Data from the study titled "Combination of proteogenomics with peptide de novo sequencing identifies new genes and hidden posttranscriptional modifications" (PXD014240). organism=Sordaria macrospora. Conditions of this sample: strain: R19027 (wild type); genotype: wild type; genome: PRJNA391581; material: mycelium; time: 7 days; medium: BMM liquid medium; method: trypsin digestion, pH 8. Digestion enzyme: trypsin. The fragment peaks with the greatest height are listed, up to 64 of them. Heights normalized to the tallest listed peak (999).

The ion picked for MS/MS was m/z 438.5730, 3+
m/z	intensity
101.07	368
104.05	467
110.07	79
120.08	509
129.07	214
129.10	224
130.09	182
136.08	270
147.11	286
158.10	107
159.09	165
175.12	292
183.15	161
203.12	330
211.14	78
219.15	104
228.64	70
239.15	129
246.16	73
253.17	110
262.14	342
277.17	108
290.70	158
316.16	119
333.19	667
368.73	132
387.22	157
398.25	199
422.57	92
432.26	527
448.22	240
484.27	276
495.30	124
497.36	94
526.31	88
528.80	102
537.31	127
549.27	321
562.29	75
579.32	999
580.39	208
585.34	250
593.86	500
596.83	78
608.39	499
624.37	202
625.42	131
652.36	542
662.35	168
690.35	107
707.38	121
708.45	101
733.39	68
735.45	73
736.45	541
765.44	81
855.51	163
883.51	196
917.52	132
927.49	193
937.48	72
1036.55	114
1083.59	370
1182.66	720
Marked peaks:
147.11  y1
262.14  y2
448.22  y3
549.27  y4
662.35  y5
733.39  y6
927.49  y8
1083.59  y9
1182.66  y10
387.22  b3
484.27  b4
652.36  b6
765.44  b7
129.10  y1-H2O
130.09  y1-NH3
203.12  a2
624.37  a6
104.05  immonium M
159.09  immonium W
Sequence: MVRPPALTWDK (prob. 99%)
Elemental formula: C60H96N16O15S
Calculated mass: 1312.6962 Da
Precursor mass error: +0.8 ppm
Explained intensity: 36%
Protein: Uncharacterized protein (SMACR_08289, A0A8S8ZPF2)
Protein positions: 462-472
Taxon: Sordaria macrospora
Observed mass: 1312.697 Da
Further peaks fit a co-eluting peptide: GALRPLQFVSAR, charge 3, m/z 438.93; its peaks: b2 129.07, y1 175.12, y2 246.16, y3 333.19, b4 398.25, y4 432.26, b5 495.30, y5 579.32, b6 608.39, y6 707.38, b7 736.45, b8 883.51, y8 917.52